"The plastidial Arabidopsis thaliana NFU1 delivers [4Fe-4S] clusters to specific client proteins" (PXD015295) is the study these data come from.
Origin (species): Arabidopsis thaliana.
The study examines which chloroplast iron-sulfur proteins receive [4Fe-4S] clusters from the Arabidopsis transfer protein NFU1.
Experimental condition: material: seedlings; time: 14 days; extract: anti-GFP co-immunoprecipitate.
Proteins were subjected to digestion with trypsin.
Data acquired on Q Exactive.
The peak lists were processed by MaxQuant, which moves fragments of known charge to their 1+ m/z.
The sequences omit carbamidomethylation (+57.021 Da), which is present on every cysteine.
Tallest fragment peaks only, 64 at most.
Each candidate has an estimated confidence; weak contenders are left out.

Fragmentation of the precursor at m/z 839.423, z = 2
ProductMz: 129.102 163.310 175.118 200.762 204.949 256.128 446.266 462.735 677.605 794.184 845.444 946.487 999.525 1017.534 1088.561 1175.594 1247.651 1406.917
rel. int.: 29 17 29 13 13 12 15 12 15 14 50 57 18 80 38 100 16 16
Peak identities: 175.118 is y(1); 446.266 is y(4); 845.444 is y(9); 946.487 is y(10); 1017.534 is y(11); 1088.561 is y(12); 1175.594 is y(13); 999.525 is y(11)-H2O; 256.128 is b(3)-H2O
Putative IDs:
  VSSASASAATGEAAAAVTR (fairly high)
Theoretical neutral mass: 1676.8329 Da; Backbone bonds with an ion: 7 of 18